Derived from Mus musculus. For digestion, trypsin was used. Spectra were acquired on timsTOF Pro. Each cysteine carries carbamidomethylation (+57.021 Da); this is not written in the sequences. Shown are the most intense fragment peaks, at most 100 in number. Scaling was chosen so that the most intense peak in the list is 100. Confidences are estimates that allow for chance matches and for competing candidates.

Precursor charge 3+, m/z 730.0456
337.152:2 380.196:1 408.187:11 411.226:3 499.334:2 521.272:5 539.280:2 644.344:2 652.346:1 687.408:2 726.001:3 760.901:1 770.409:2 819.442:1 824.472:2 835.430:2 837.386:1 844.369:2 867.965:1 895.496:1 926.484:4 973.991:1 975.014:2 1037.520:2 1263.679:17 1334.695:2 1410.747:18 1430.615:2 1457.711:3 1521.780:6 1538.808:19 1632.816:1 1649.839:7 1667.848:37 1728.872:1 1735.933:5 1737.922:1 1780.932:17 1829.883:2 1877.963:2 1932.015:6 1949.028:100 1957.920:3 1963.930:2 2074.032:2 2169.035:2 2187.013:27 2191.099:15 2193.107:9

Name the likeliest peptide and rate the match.
1. [Gln->pyro-Glu]-QQPALEQFPEAAAHSTPVKR 0.99

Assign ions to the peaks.
499.334,y4
687.408,y6
824.472,y7
1263.679,y12
1410.747,y13
1538.808,y14
1667.848,y15
1780.932,y16
926.484,y17 2+
1949.028,y18
975.014,y18 2+
337.152,b3
408.187,b4
521.272,b5
1521.780,y14-NH3
760.901,y14-H2O 2+
1649.839,y15-H2O
411.226,internal PALE
539.280,internal PALEQ

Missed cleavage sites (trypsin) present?
1, located after K19.

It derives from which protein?
Band 4.1-like protein 3 (Epb41l3, Q9WV92), residues 49 to 68; it is shared, with other genes numbering 1.

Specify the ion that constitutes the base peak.
The signal at m/z 1949.028 is annotated y18: the last 18 residues (PALEQFPEAAAHSTPVKR), charge 1+.